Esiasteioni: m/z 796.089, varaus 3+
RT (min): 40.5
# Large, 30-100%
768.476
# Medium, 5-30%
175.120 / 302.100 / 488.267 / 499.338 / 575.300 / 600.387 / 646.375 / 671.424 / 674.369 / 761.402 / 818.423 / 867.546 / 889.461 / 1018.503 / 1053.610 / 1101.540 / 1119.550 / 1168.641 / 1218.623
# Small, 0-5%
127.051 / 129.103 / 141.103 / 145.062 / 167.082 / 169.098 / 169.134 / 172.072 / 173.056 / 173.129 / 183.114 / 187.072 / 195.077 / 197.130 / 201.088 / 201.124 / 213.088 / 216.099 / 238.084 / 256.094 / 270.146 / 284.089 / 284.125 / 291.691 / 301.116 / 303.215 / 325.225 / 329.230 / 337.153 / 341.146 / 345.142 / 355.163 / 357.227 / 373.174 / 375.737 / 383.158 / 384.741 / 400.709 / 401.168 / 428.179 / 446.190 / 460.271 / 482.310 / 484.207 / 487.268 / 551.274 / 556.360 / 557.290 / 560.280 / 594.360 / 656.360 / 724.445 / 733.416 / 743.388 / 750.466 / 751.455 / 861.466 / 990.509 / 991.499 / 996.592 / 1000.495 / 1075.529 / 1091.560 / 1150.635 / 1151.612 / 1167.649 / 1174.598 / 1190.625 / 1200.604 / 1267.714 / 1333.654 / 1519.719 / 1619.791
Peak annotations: 127.051 [internal SG-H2O] | 141.103 [internal PA-CO] | 145.062 [internal SG] | 169.098 [internal PA] | 169.134 [internal VP-CO] | 173.056 [internal N[+0.9840]G] | 173.129 [internal SL-CO] | 175.120 [y1+] | 183.114 [internal SL-H2O] | 187.072 [internal GE] | 197.130 [internal VP] | 201.088 [internal AE] | 201.124 [internal SL] | 216.099 [internal SGA] | 270.146 [internal PAT] | 284.089 [internal N[+0.9840]GE-H2O] | 291.691 [y5-H2O++] | 302.100 [internal N[+0.9840]GE] | 303.215 [y2+] | 325.225 [internal PVK] | 329.230 [a3+] | 345.142 [internal SGAE] | 357.227 [b3+] | 373.174 [internal TVN[+0.9840]G] | 375.737 [y7-H2O++] | 384.741 [y7++] | 400.709 [b8-H2O++] | 401.168 [internal VN[+0.9840]GE] | 460.271 [a4+] | 482.310 [y4-NH3+] | 488.267 [b4+] | 499.338 [y4+] | 551.274 [b11-H2O++] | 557.290 [b5-H2O+] | 560.280 [b11++] | 575.300 [b5+] | 594.360 [internal PATPVK] | 600.387 [y5+] | 646.375 [a6+] | 656.360 [b6-H2O+] | 671.424 [y6+] | 674.369 [b6+] | 743.388 [b7-H2O+] | 750.466 [y7-H2O+] | 751.455 [y7-NH3+] | 761.402 [b7+] | 768.476 [y7+] | 818.423 [b8+] | 861.466 [a9+] | 867.546 [y8+] | 889.461 [b9+] | 990.509 [a10+] | 996.592 [y9+] | 1000.495 [b10-H2O+] | 1018.503 [b10+] | 1053.610 [y10+] | 1091.560 [a11+] | 1101.540 [b11-H2O+] | 1119.550 [b11+] | 1150.635 [y11-H2O+] | 1151.612 [y11-NH3+] | 1168.641 [y11+] | 1190.625 [a12+] | 1200.604 [b12-H2O+] | 1218.623 [b12+] | 1267.714 [y12+] | 1333.654 [b13+] | 1519.719 [b15+]
Best candidate: RSLMSVSGAETVN[+0.9840]GEVPATPVKR (0.99)
Backbone bonds with an ion: 19 of 22
Taxon: Homo sapiens

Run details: Sample organism: Homo sapiens. enzyme=trypsin. Ion dissociation was performed by HCD.